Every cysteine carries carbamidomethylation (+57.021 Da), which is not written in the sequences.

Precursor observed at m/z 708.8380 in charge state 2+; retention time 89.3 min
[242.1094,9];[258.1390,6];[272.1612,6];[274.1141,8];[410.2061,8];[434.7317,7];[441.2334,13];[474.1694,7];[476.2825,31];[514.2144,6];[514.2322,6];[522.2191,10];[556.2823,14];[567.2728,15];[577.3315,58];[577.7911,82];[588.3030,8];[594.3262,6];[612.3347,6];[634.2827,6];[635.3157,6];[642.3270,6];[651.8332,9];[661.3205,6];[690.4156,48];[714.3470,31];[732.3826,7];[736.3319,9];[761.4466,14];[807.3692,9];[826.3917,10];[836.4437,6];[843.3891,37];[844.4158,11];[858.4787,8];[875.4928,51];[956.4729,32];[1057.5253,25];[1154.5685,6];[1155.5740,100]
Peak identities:
y5	567.2728
y6	714.3470
y7	843.3891
y8	956.4729
y9	1057.5253
y10	1154.5685
y10++	577.7911
b5-H2O	556.2823
internal PTLE	441.2334
internal PTLEF	588.3030
Assignment: DFPTLEFGSFEK [confident]
Formula: C67H93N13O21; Monoisotopic mass: 1415.6609 Da; Bond coverage: 6 of 11; Protein match: Lysophospholipase NTE1 (nte1, Q9USJ4); Protein's organism: Schizosaccharomyces pombe; Measured neutral mass: 1415.661 Da; Stretches of unproven order: D1-F2, G8-K12

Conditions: This one is from Schizosaccharomyces pombe 927. Conditions of this sample: material: mitochondria; extract: anti-cMyc immunoprecipitate. enzyme=trypsin. The experiment used timsTOF Pro as its mass spectrometer.